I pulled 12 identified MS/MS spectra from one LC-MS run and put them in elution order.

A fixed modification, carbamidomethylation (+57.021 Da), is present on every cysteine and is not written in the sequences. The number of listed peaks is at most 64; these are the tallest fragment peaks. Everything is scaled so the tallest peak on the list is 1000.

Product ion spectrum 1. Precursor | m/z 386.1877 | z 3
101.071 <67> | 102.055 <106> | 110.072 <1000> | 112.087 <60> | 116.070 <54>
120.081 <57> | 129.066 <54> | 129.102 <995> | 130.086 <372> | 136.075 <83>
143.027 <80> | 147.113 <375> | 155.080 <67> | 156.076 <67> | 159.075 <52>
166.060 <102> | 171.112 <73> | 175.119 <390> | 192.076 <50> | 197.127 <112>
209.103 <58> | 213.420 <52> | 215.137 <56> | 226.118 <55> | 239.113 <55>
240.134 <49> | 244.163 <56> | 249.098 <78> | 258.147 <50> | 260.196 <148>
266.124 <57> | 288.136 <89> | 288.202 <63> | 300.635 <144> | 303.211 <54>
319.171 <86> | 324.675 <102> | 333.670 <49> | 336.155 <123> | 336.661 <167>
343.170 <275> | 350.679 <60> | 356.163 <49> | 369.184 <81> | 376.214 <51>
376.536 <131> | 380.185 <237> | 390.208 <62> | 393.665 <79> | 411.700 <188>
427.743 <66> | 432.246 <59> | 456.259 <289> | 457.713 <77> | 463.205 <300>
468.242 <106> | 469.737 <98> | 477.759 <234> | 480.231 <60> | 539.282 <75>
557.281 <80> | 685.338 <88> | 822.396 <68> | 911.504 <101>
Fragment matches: imm. H 110.07 | y1 175.12 | y3 463.21 | y8+++ 343.17 | prec-H2O+++ 380.19 | y4++ 300.64 | y5++ 336.16 | a1 102.06 | b4-H2O 468.24 | b5 557.28 | y6++ 393.67 | y7++ 457.71 | b5-H2O 539.28 | imm. Q 101.07 | imm. R-NH3 112.09 | a2 215.14
Candidate sequences:
* ELKDAHCQR	almost certain, 99%
Molecular formula: C46H77N17O16S | Precursor error: -3.6 ppm | Protein: Serine/threonine-protein kinase MRCK alpha (Cdc42bpa, Q3UU96) | Residues: 564-572 | Measured neutral mass: 1155.541 Da

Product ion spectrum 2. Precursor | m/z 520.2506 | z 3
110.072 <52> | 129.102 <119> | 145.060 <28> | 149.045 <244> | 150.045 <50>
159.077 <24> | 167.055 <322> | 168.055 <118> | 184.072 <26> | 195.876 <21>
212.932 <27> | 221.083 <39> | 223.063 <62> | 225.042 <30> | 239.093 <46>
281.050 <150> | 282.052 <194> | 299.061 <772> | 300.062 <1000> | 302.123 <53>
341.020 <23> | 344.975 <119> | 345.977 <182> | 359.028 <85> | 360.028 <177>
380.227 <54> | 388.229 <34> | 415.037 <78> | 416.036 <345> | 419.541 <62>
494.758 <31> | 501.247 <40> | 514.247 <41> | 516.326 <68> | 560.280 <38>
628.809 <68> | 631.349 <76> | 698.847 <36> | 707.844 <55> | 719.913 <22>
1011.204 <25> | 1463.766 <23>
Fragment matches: y5 631.35 | y4 516.33 | y10++ 628.81 | y12++ 707.84 | y6++ 380.23 | imm. H 110.07 | prec-H2O+++ 514.25 | y9++ 560.28 | y3 388.23 | y8++ 494.76 | b2 145.06 | b3-H2O 184.07
Candidate sequences:
* GSGTHMNDKDKNVR	highly likely, 90%
Molecular formula: C61H103N23O23S | Precursor error: -1.2 ppm | Protein: Basigin (Bsg, P18572) | Residues: 371-384 | Measured neutral mass: 1557.730 Da

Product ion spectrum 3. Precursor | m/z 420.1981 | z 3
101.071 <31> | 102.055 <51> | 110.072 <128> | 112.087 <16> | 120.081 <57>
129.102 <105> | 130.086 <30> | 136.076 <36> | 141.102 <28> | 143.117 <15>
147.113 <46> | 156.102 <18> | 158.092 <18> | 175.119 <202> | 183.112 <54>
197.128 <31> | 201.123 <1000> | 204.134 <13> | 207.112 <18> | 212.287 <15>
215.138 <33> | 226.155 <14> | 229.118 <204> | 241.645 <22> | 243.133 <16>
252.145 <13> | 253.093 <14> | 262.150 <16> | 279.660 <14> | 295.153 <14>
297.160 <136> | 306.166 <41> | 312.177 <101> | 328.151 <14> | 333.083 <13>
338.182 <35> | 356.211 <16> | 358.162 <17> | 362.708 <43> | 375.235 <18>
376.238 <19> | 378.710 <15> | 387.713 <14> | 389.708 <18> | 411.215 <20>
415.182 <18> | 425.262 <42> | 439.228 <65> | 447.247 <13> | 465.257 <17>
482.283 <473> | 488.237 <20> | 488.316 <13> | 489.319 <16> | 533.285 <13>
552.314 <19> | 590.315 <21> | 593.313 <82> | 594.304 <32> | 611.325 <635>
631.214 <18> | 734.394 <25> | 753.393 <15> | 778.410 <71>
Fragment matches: y1 175.12 | imm. H 110.07 | y6 778.41 | y3 439.23 | imm. E 102.06 | imm. Y 136.08 | y2 338.18 | y4 552.31 | y1-NH3 158.09 | y6++ 389.71 | imm. R-NH3 112.09
Candidate sequences:
* NNDHPEITYR	highly likely, 90%
Molecular formula: C53H79N17O19 | Precursor error: -1.1 ppm | Protein: Disheveled-associated activator of morphogenesis 1 (Daam1, Q8BPM0) | Residues: 20-29 | Measured neutral mass: 1257.572 Da

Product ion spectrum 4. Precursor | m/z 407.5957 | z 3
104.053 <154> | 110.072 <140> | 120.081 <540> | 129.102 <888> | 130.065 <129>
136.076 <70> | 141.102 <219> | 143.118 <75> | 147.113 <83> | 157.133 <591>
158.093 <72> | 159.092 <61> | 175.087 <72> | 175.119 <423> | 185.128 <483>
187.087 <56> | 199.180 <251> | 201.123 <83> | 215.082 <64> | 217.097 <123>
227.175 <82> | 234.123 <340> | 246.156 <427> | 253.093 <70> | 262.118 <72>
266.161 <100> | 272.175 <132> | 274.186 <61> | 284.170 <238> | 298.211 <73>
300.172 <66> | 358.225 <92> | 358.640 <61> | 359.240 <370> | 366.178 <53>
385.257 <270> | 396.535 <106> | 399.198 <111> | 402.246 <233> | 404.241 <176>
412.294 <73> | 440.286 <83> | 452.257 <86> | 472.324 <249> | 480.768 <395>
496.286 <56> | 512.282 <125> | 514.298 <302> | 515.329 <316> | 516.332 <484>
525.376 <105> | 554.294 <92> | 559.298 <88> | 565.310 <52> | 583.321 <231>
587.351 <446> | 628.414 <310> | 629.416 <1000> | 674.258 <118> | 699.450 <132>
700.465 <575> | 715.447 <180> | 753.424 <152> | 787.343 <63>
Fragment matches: y1-H2O 129.10 | y2 284.17 | y5 583.32 | y7 753.42 | imm. H 110.07 | y4 512.28 | y3 399.20 | b5 525.38 | y2-H2O 266.16 | y1 147.11 | y5-H2O 565.31
Candidate sequences:
* IKLIGLALDHK	highly likely, 90%
Molecular formula: C57H101N15O14 | Precursor error: +0.0 ppm | Protein: Large neutral amino acids transporter small subunit 3 (Slc43a1, Q8BSM7) | Residues: 234-244 | Measured neutral mass: 1219.765 Da
Likely co-fragmented peptide: LALLQVR/2 at m/z 406.77, with y1 175.12 | b2 185.13 | y2 274.19 | b3 298.21 | y3 402.25 | y4 515.33 | y5 628.41 | y6 699.45

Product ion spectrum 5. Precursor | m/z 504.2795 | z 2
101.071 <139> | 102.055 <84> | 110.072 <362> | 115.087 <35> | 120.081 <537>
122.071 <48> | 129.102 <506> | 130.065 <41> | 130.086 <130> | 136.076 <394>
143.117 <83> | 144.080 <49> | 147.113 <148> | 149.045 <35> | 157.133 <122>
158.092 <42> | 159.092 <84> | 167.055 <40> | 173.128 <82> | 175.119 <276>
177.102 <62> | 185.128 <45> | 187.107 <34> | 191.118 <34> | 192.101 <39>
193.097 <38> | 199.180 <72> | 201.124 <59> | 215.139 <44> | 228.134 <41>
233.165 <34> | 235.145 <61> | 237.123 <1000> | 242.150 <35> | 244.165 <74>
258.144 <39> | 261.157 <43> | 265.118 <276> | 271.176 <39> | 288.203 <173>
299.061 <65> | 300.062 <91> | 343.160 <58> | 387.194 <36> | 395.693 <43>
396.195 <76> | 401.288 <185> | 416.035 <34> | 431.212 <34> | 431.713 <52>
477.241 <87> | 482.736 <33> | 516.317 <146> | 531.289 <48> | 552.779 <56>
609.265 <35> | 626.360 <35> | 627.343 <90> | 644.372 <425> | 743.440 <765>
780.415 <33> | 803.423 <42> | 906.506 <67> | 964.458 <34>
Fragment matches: a2 237.12 | y6 743.44 | y5 644.37 | imm. Y 136.08 | b2 265.12 | y1 175.12 | y3 401.29 | y2 288.20 | y4 516.32 | imm. Q 101.07 | y5-NH3 627.34 | y7 906.51 | int. VQD 343.16 | y1-NH3 158.09 | int. VQ 228.13 | y2-NH3 271.18 | y5-H2O 626.36
Candidate sequences:
* TYVQDLLR	almost certain, 99%
Molecular formula: C45H74N12O14 | Precursor error: -0.3 ppm | Protein: Nitric oxide synthase 3 (Nos3, P70313) | Residues: 1085-1092 | Measured neutral mass: 1006.544 Da

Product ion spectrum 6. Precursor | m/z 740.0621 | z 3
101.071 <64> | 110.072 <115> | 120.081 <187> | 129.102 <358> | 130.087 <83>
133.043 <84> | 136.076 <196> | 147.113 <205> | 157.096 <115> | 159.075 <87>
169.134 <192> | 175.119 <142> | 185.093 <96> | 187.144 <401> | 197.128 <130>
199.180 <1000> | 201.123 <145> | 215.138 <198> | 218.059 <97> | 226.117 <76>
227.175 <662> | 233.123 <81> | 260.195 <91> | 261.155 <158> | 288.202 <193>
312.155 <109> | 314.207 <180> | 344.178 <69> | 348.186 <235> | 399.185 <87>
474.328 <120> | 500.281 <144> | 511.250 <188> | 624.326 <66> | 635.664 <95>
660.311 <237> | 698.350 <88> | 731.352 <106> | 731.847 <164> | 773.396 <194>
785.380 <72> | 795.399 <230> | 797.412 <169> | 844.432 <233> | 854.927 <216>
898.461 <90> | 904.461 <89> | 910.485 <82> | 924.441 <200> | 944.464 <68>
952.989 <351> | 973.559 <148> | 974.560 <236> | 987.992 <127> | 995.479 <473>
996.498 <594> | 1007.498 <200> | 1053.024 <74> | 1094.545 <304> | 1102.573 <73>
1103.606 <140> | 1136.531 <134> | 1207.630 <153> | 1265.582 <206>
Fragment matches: a2 199.18 | b2 227.18 | y19++ 996.50 | y9 995.48 | y1-H2O 129.10 | y18++ 952.99 | y10 1094.55 | y3 348.19 | y7 795.40 | y16++ 854.93 | y1 147.11 | y8 924.44 | imm. Y 136.08 | int. PV-CO 169.13 | y4 511.25 | b3 314.21 | y15++ 797.41 | y2 261.16 | y11 1207.63 | int. LS 201.12 | int. PV 197.13 | y19-NH3++ 987.99 | int. SP-CO 157.10 | int. PVD 312.16 | int. SP 185.09 | y18+++ 635.66 | y17++ 904.46 | int. SPVD 399.19 | y1-NH3 130.09
Candidate sequences:
* ILSPVDSGNKLVAEGNLYSNK	almost certain, 99%
Molecular formula: C97H160N26O33 | Precursor error: +0.2 ppm | Protein: Spectrin beta chain, erythrocytic (Sptb, P15508) | Residues: 1216-1236 | Measured neutral mass: 2217.164 Da

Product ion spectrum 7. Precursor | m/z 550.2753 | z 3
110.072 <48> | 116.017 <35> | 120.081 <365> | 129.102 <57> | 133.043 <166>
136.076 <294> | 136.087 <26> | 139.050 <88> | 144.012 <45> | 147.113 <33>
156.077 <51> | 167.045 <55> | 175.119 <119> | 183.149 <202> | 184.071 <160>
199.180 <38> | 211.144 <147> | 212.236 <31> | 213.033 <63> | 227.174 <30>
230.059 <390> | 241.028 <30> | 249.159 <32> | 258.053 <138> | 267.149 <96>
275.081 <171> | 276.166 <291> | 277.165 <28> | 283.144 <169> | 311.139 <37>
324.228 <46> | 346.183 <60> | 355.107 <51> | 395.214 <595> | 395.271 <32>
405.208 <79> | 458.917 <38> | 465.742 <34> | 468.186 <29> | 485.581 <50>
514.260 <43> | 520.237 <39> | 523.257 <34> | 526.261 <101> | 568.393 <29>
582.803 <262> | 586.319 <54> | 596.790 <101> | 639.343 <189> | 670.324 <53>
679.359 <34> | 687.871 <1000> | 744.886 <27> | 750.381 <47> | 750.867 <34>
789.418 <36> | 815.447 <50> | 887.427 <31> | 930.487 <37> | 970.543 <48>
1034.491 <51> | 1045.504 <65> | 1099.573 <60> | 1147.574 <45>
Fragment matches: y11++ 687.87 | y6++ 395.21 | imm. F 120.08 | y2 276.17 | y9++ 582.80 | int. PL-CO 183.15 | y10++ 639.34 | b2 275.08 | a1 133.04 | int. PL 211.14 | b2-NH3 258.05 | y1 175.12 | y8++ 526.26 | y3 405.21 | int. PLLFD 586.32 | b3-NH3 355.11 | y8-NH3 1034.49 | int. PLL 324.23 | y9-NH3 1147.57 | int. LRDE 514.26 | y4 520.24 | y11+++ 458.92 | int. LL-CO 199.18 | y6 789.42 | y11-NH3++ 679.36 | y7-NH3 887.43 | int. LL 227.17 | b4-NH3 468.19 | y12++ 744.89
Candidate sequences:
* CNPLLFDLRDETR	almost certain, 99%
Molecular formula: C70H113N21O23S | Precursor error: +0.1 ppm | Protein: Integrin alpha-IIb (Itga2b, Q9QUM0) | Residues: 96-108 | Measured neutral mass: 1647.804 Da

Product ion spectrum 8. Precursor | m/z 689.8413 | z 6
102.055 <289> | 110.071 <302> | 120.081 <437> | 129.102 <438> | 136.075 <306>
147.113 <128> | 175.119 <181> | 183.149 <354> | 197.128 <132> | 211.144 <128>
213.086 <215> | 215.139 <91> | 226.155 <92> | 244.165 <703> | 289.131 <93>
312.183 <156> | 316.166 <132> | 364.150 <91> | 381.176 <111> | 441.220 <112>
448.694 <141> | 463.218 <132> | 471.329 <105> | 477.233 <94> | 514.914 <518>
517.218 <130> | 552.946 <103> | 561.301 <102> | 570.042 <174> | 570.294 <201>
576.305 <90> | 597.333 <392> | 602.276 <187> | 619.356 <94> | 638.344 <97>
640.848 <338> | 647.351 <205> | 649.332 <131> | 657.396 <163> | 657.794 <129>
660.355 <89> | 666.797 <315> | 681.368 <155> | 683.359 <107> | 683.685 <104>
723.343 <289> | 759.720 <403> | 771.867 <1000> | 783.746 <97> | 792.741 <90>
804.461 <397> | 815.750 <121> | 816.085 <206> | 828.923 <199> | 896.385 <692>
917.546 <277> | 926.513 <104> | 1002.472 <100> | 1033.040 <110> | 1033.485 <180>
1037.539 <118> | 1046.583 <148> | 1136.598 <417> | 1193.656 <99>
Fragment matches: y13++ 771.87 | y7 896.39 | y13+++ 514.91 | imm. F 120.08 | b20+++ 759.72 | int. LP-CO 183.15 | y11++ 666.80 | imm. Y 136.08 | imm. H 110.07 | imm. E 102.06 | y12++ 723.34 | int. PD 213.09 | int. PIEGLH 647.35 | b14++ 828.92 | y10++ 602.28 | y1 175.12 | y2 312.18 | y7++ 448.69 | int. PV 197.13 | y8++ 517.22 | y11-H2O++ 657.79 | int. LP 211.14 | y3 441.22 | b18++ 1033.04 | b11++ 638.34 | b2 289.13 | int. KP 226.16 | b21+++ 792.74
Candidate sequences:
* CKEGKPVYISLPHFLHASPDVSEPIEGLHPNEDEHR	highly likely, 90%
Molecular formula: C183H277N51O57S | Precursor error: -0.6 ppm | Protein: Platelet glycoprotein 4 (Cd36, Q08857) | Residues: 333-368 | Measured neutral mass: 4133.004 Da

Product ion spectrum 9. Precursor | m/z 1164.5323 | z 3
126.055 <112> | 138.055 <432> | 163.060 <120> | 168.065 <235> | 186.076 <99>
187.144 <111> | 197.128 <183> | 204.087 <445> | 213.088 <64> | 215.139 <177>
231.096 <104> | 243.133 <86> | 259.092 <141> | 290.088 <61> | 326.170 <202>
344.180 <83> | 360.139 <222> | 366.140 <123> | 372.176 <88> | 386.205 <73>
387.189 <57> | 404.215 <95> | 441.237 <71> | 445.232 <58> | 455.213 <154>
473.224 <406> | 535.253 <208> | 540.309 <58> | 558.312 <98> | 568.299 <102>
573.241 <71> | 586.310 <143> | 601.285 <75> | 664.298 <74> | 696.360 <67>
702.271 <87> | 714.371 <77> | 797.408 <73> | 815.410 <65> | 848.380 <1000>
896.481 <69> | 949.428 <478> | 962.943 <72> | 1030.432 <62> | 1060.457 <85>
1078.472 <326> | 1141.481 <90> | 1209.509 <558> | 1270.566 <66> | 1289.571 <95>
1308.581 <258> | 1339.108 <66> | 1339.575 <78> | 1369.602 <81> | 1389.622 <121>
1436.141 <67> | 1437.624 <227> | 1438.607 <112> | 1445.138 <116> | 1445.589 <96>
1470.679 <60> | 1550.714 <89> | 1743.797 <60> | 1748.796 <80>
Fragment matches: y7 848.38 | y10 1209.51 | y8 949.43 | b4 473.22 | y9 1078.47 | y11 1308.58 | y12 1437.62 | int. TEE 360.14 | y4 535.25 | b3-H2O 326.17 | b2-H2O 197.13 | b2 215.14 | b4-H2O 455.21 | b5 586.31 | int. EE 259.09 | y24++ 1389.62 | y25-NH3++ 1445.14 | a2 187.14 | int. TE 231.10 | b5-H2O 568.30 | a5 558.31 | y22++ 1289.57 | y3 404.22 | y13 1550.71 | int. EEL 372.18 | int. EL 243.13 | y9-H2O 1060.46 | b3 344.18 | y15 1748.80 | b6 714.37 | y5 664.30 | y3-H2O 386.21 | b7-H2O 797.41 | b17-NH3++ 962.94 | int. PTLE 441.24 | b8-H2O 896.48 | b6-H2O 696.36 | y23++ 1339.11 | b7 815.41 | int. TE-H2O 213.09 | b15 1743.80 | b26-NH3++ 1470.68 | a4 445.23 | y3-NH3 387.19
Candidate sequences:
* LTEELQTVENGYHDNPTLEVMETPSEMQEK	almost certain, 99%
Molecular formula: C147H231N37O57S2 | Precursor error: -0.2 ppm | Protein: Podocalyxin (Podxl, Q9R0M4) | Residues: 441-470 | Measured neutral mass: 3490.575 Da

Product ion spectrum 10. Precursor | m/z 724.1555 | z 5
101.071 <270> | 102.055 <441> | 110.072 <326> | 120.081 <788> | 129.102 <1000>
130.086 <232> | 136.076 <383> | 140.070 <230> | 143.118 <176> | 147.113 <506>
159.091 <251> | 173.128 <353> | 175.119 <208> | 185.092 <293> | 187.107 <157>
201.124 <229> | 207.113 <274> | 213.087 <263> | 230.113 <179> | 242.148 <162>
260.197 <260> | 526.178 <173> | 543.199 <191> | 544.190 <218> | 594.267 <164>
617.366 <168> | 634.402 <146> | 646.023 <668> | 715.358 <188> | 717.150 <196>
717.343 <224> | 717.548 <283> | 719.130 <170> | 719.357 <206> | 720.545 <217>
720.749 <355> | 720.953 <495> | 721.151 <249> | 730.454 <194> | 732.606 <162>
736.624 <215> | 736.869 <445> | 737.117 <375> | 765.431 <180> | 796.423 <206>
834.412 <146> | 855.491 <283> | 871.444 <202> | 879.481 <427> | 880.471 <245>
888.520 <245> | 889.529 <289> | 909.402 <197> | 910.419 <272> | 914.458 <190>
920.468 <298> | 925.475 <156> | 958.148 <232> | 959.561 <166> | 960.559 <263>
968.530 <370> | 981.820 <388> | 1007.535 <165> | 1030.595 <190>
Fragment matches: y1-H2O 129.10 | imm. F 120.08 | y1 147.11 | prec-NH3^5 isotope 720.95 | imm. E 102.06 | y7 879.48 | y25+++ 981.82 | prec-NH3^5 720.75 | imm. H 110.07 | a1 101.07 | b2-NH3 213.09 | y2 260.20 | prec-NH3^5 2nd isotope 721.15 | y24+++ 958.15 | y1-NH3 130.09 | b5-NH3 544.19 | prec-H2O^5 720.55 | y13++ 796.42 | b5-H2O 543.20 | y6 765.43 | b2 230.11 | y5-NH3 617.37 | y8 1007.54 | y15++ 925.48 | y5 634.40 | y21+++ 834.41
Candidate sequences:
* QTEDSLANEQDHLASKEEELKDVQNMNFLLK	highly likely, 90%
Molecular formula: C153H246N42O57S | Precursor error: +1.3 ppm | Protein: Kinectin (Ktn1, Q61595) | Residues: 621-651 | Measured neutral mass: 3615.741 Da

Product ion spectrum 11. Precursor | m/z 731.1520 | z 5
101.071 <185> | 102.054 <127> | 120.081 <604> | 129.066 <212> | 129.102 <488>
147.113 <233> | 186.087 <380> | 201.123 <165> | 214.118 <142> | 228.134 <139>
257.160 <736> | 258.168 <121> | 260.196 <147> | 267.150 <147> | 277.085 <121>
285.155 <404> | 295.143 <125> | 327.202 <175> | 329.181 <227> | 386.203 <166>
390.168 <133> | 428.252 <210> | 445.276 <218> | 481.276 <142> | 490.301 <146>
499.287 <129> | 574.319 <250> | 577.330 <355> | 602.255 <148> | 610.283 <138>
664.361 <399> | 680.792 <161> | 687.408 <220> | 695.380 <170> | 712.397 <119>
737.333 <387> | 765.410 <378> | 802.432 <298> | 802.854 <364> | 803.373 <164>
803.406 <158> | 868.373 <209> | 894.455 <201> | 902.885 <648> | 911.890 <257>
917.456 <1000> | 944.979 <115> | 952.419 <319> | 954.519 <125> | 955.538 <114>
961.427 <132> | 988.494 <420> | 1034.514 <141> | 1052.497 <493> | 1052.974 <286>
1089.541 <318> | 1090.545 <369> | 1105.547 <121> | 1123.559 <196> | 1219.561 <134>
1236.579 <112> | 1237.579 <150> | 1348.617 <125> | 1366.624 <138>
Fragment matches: b15-H2O++ 902.89 | imm. F 120.08 | y6 664.36 | b12++ 737.33 | y7 765.41 | b13++ 802.85 | y5 577.33 | b16-H2O++ 952.42 | b18-NH3++ 1052.97 | b15++ 911.89 | b14++ 868.37 | y8 894.46 | y11 1123.56 | imm. Q 101.07 | b11++ 680.79 | y4 490.30 | y10-H2O 1034.51 | b16++ 961.43 | imm. E 102.05 | y11-H2O 1105.55
Candidate sequences:
* SNQHTEFHHQNLMMSVLSLFFAGTETSSTTLR	highly likely, 90%
Molecular formula: C158H243N45O51S2 | Precursor error: -0.3 ppm | Protein: Cytochrome P450 (Cyp2b10, G3X8Q9) | Residues: 277-308 | Measured neutral mass: 3650.724 Da
Likely co-fragmented peptide: GAGVTLNVLEM[Oxidation]TADDLENALK/3 at m/z 730.70, with b2 129.07 | y1 147.11 | b3 186.09 | y2 260.20 | b4 285.16 | b5 386.20 | y4 445.28 | b6 499.29 | y5 574.32 | y6 687.41 | b8 712.40 | y7 802.43 | y8 917.46 | b10 954.52 | y9 988.49 | y10 1089.54 | y11 1236.58

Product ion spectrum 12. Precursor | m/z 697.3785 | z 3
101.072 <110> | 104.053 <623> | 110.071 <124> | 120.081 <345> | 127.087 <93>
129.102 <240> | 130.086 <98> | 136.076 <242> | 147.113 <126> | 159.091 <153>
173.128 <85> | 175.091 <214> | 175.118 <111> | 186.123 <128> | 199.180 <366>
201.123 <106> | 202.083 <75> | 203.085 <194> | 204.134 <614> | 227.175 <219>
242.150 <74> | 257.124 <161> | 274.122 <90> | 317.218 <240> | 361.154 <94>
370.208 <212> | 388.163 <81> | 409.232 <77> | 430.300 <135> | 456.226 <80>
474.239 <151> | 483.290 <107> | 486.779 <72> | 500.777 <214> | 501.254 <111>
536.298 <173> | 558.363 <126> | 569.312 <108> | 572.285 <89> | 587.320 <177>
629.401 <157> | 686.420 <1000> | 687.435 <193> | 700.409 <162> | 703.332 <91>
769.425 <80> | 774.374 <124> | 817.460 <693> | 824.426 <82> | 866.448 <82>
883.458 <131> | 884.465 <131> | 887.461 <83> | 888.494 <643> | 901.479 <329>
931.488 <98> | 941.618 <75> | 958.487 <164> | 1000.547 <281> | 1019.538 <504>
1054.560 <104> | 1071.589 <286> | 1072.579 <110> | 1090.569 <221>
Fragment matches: y7 686.42 | y8 817.46 | y9 888.49 | imm. M 104.05 | y2 204.13 | y10 1019.54 | a2 199.18 | b8 901.48 | b10 1071.59 | b9 1000.55 | y1-H2O 129.10 | y3 317.22 | y11 1090.57 | b2 227.18 | int. AM-CO 175.09 | int. GAQL 370.21 | int. AM 203.09 | b5 587.32 | b6 700.41 | int. GAQ 257.12 | y6 629.40 | b4 474.24 | y4 430.30 | b8-NH3 884.47 | b8-H2O 883.46 | y2-H2O 186.12 | y5 558.36 | y1 147.11 | imm. Q 101.07 | b5-H2O 569.31 | int. LS 201.12 | b10-NH3 1054.56 | y1-NH3 130.09 | int. LSC 361.15 | int. CL 274.12 | int. LS-CO 173.13 | int. MGAQ 388.16 | b7-H2O 769.43 | b4-H2O 456.23 | y8++ 409.23 | int. SN 202.08 | int. QL 242.15
Candidate sequences:
* LLSCLLSNVAMAMGAQLIGK	almost certain, 99%
Molecular formula: C90H160N24O26S3 | Precursor error: +1.9 ppm | Protein: Phospholipid-transporting ATPase ABCA3 (Abca3, Q8R420) | Residues: 405-424 | Measured neutral mass: 2089.114 Da

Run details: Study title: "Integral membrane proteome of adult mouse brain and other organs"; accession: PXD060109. Species of origin: Mus musculus. Sample details: genotype: wild type; material: lung; extract: integral membrane fraction (carbonate-extracted); time: adult. Digestion of the proteins employed trypsin.